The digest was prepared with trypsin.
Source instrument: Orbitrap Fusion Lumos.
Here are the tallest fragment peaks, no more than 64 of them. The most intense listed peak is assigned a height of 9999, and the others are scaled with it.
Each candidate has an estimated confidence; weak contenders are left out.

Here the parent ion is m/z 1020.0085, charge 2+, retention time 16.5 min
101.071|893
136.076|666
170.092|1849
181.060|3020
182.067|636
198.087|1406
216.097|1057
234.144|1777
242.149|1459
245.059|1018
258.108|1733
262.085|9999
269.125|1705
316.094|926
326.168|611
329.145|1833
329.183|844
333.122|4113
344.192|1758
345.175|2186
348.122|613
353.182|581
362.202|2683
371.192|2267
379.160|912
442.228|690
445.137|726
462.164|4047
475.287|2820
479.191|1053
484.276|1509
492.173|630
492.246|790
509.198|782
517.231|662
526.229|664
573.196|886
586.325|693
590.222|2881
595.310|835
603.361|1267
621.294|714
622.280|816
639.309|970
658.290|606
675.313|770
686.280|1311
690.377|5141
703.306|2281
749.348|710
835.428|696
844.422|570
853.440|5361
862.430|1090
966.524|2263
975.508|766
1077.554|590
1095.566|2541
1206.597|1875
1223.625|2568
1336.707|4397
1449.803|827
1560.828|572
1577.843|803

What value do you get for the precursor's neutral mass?
By the relation M = (m/z − 1.00728) × 2, M is 2038.002 Da.

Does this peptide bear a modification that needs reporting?
Yes. On the peptide: oxidation on M2.

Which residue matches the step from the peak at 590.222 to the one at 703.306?
With a residue mass of 113.084, leucine or isoleucine (L/I) matches the gap of 113.084.

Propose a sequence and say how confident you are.
NM[+15.9949]AEQIIQEIYSQIQSK - 99%

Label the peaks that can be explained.
101.071	imm(Q)
136.076	imm(Y)
198.087	b2-CH4SO
216.097	int(SQ)
234.144	y2
242.149	int(QI)
245.059	b2-NH3
258.108	int(EQ)
262.085	b2
269.125	b3-CH4SO
316.094	b3-NH3
329.145	int(AEQ)
329.183	int(SQI)
333.122	b3
344.192	y3-H2O
345.175	y3-NH3
348.122	int(M[+15.9949]AE)
353.182	int(EQI-H2O)
362.202	y3
371.192	int(EQI)
379.160	int(YSQ)
442.228	int(AEQI)
445.137	b4-NH3
462.164	b4
475.287	y4
484.276	int(EQII)
492.246	int(IYSQ)
573.196	b5-NH3
590.222	b5
639.309	b6-CH4SO
675.313	a6
686.280	b6-NH3
690.377	y6
703.306	b6
835.428	y7-H2O
853.440	y7
966.524	y8
1077.554	y9-H2O
1095.566	y9
1206.597	y10-NH3
1223.625	y10
1336.707	y11
1449.803	y12
1560.828	y13-NH3
1577.843	y13

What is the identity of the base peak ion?
The annotation at m/z 262.085 is b2, which stands for the first 2 residues (NM), charge 1+.